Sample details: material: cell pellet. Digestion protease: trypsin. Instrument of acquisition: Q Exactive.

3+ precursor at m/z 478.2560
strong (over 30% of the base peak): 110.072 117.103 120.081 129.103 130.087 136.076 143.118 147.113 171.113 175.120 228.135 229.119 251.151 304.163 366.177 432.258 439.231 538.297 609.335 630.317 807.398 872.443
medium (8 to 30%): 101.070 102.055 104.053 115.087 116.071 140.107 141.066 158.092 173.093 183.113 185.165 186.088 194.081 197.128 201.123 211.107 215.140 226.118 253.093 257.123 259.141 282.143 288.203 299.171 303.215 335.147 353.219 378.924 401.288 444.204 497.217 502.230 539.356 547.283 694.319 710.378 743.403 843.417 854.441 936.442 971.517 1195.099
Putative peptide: VQGLVEIM[Oxidation]DERK [99%]
Precursor mass error: +4.9 ppm
Explained intensity: 33%
Backbone bonds with an ion: 8 of 11
Protein: (R)-2-hydroxyglutaryl-CoA dehydratase subunit alpha (HMPREF9195_01436, A0AA87TGD5)
Measured neutral mass: 1431.746 Da
Assignments:
129.103 → y1-H2O+
432.258 → y3+
872.443 → y7-CH4SO+
630.317 → y5-CH4SO+
147.113 → y1+
228.135 → b2+
130.087 → y1-NH3+
807.398 → y6+
743.403 → y6-CH4SO+
936.442 → y7+
694.319 → y5+
101.070 → imm Q
547.283 → y4+
211.107 → b2-NH3+
971.517 → y8-CH4SO+
303.215 → y2+
102.055 → imm E
104.053 → imm M
Looks chimeric with: LHDMPETAVYTR [z=3] - y1+ 175.120, b2+ 251.151, b3+ 366.177, y3+ 439.231, b4+ 497.217, y4+ 538.297, y5+ 609.335